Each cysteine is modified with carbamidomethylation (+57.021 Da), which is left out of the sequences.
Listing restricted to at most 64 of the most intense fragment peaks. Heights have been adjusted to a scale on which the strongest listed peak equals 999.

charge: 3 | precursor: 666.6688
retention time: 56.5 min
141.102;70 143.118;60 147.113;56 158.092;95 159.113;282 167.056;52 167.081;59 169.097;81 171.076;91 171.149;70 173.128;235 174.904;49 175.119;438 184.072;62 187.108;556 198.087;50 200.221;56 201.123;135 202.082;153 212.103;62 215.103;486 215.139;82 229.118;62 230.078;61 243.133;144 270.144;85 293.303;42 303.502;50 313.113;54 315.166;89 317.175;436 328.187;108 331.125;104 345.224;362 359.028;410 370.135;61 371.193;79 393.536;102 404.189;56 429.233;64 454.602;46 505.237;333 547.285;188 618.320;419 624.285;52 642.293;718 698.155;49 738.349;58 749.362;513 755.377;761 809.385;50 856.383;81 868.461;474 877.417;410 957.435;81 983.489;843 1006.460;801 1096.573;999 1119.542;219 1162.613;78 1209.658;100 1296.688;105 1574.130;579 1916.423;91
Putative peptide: VSTNDANSIIDILHTNDR
Reliability: 99%
Precursor error: +1.6 ppm | Intensity explained: 52% | Backbone bonds with an ion: 11 of 17 | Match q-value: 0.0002 | Neutral mass: 1996.985 Da | Stretches of unproven order: V1-S2, T3-N7, N16-D17
Labelled peaks:
| m/z | ion |
|---|---|
| 158.092 | y1-NH3 |
| 159.113 | a2 |
| 169.097 | b2-H2O |
| 173.128 | int. SI-CO |
| 175.119 | y1 |
| 184.072 | int. NS-H2O |
| 187.108 | b2 |
| 201.123 | int. SI |
| 202.082 | int. NS |
| 229.118 | int. ID |
| 230.078 | int. ND |
| 270.144 | b3-H2O |
| 313.113 | int. TND-H2O |
| 315.166 | int. NSI |
| 331.125 | int. TND |
| 404.189 | y3 |
| 429.233 | int. SIID |
| 505.237 | y4 |
| 624.285 | y5-H2O |
| 642.293 | y5 |
| 738.349 | y6-NH3 |
| 755.377 | y6 |
| 868.461 | y7 |
| 983.489 | y8 |
| 1096.573 | y9 |
| 1209.658 | y10 |
| 1296.688 | y11 |

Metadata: This sample is of Schistosoma mansoni origin. The sample: material: esophageal fragment; time: adult, 45 days after mouse infection. Enzymatic digestion was performed using trypsin.